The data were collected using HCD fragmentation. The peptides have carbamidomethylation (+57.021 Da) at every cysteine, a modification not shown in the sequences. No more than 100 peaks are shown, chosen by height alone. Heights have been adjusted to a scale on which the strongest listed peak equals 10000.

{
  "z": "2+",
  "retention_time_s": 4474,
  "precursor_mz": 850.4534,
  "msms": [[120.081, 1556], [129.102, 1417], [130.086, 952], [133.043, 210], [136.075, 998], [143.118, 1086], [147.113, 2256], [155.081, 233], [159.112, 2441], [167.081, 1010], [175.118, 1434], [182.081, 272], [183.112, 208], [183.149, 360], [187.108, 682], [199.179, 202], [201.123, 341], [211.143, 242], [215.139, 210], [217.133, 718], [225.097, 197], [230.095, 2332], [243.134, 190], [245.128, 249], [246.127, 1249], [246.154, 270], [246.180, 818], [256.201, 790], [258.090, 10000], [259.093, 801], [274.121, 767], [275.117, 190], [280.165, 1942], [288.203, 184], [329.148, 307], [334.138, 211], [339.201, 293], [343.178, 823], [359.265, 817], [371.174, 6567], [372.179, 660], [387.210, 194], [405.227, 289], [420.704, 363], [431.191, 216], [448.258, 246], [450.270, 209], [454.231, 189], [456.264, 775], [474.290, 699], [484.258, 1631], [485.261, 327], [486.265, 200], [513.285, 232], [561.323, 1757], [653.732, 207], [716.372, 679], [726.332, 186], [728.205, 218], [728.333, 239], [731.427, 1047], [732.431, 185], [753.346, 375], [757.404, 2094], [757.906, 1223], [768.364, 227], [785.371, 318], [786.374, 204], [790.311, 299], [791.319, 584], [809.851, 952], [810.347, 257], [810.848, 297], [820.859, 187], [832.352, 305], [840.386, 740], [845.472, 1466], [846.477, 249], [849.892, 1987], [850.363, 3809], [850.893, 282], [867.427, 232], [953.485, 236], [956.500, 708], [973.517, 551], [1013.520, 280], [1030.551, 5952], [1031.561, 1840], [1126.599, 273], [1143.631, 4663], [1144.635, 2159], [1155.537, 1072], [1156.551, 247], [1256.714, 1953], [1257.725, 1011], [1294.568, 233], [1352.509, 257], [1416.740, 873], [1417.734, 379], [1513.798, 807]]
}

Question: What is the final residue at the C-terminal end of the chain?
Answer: Residue: lysine (K).

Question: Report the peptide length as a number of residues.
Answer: Peptide length = 16 residues.

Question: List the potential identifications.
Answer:
1. SVPCILGQNGISDLVK, 99%

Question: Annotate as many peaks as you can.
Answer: 129.102 [y1-H2O] | 130.086 [y1-NH3] | 133.043 [imm C(cam)] | 147.113 [y1] | 159.112 [a2] | 187.108 [b2] | 246.180 [y2] | 359.265 [y3] | 371.174 [internal-PCI] | 372.179 [internal-PCI M+1] | 474.290 [y4] | 484.258 [internal-PCIL] | 485.261 [internal-PCIL M+1] | 486.265 [internal-PCIL M+2] | 561.323 [y5] | 731.427 [y7] | 732.431 [y7 M+1] | 757.404 [y14++] | 757.906 [y14++ M+1] | 845.472 [y8] | 846.477 [y8 M+1] | 956.500 [y9-NH3] | 973.517 [y9] | 1013.520 [y10-NH3] | 1030.551 [y10] | 1031.561 [y10 M+1] | 1126.599 [y11-NH3] | 1143.631 [y11] | 1144.635 [y11 M+1] | 1256.714 [y12] | 1257.725 [y12 M+1] | 1416.740 [y13] | 1417.734 [y13 M+1] | 1513.798 [y14]